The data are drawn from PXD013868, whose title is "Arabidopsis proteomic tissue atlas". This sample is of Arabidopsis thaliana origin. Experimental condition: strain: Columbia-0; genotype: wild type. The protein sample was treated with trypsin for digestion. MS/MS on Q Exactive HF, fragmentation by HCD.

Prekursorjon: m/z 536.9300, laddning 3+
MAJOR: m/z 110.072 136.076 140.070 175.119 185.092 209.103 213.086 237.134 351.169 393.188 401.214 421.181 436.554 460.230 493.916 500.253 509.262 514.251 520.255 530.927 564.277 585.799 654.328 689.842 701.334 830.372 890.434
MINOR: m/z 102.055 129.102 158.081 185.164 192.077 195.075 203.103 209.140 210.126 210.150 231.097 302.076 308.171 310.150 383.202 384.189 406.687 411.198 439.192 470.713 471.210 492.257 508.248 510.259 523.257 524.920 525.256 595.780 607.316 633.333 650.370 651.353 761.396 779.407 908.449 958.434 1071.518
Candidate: ETAHVLQEHYPER
Conf.: near certain, 99%
Mods: none | Calculated monoisotopic mass: 1607.7692 Da | Matched intensity: 85% | Backbone bonds with an ion: 11 of 12 | Precursor neutral mass: 1607.768 Da | Order taken from the database: P11-E12
Peaks accounted for:
175.12 → y1
401.21 → y3
564.28 → y4
701.33 → y5
351.17 → y5^2+
830.37 → y6
958.43 → y7
1071.52 → y8
585.80 → y9^2+
654.33 → y10^2+
436.55 → y10^3+
689.84 → y11^2+
460.23 → y11^3+
493.92 → y12^3+
231.10 → b2
439.19 → b4
651.35 → b6
779.41 → b7
908.45 → b8
523.26 → b9^2+
383.20 → y3-18
384.19 → y3-17
406.69 → y6-18^2+
470.71 → y7-18^2+
471.21 → y7-17^2+
213.09 → b2-18
421.18 → b4-18
520.26 → b5-18
633.33 → b6-18
761.40 → b7-18
890.43 → b8-18
514.25 → b9-18^2+
595.78 → b10-18^2+
102.06 → a1
203.10 → a2
411.20 → a4
530.93 → prec-18^3+
209.10 → int AH
209.14 → int HV-28
237.13 → int HV
308.17 → int AHV
310.15 → int TAH
508.25 → int LQEH
110.07 → H immonium
136.08 → Y immonium